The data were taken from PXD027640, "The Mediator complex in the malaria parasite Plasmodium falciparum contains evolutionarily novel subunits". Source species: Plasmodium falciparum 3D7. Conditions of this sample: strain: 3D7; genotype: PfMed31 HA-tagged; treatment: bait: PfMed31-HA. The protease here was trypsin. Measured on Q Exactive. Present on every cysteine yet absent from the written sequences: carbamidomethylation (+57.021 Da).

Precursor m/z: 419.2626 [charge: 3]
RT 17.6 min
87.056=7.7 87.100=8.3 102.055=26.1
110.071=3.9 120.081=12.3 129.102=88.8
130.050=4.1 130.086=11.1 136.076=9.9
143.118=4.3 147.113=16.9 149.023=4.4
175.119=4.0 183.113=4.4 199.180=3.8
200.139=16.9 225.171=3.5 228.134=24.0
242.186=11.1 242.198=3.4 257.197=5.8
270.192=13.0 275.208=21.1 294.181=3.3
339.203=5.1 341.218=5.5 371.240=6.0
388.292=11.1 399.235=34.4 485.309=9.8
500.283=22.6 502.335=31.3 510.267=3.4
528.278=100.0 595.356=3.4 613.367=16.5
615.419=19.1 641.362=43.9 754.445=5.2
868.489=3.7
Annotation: {"y1 +K": 147.11, "y2 +K": 275.21, "y3 +L": 388.29, "y4 +N": 502.34, "y5 +L": 615.42, "b2 +RL": 270.19, "b3 +E": 399.24, "b4 +E": 528.28, "b5 +L": 641.36, "b6 +L": 754.45, "b7 +N": 868.49, "y1-H2O": 129.10, "y1-NH3": 130.09, "y2-H2O": 257.20, "y4-NH3": 485.31, "b4-H2O": 510.27, "a2": 242.20, "a3": 371.24, "a4": 500.28, "a5": 613.37, "LN-CO internal": 200.14, "LN internal": 228.13, "LK internal": 242.19, "LLN internal": 341.22, "imm N": 87.06, "imm E": 102.06}
Sequence: RLEELLNLKK
How sure: 99%
Modified residues: none
Monoisotopic mass: 1254.7660 Da
Error: -0.0 ppm
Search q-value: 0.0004
Protein: protein disulfide-isomerase (PF3D7_1134100, Q8II23)
Protein positions: 39-48
Order not fixed by the main ion series: R1-L2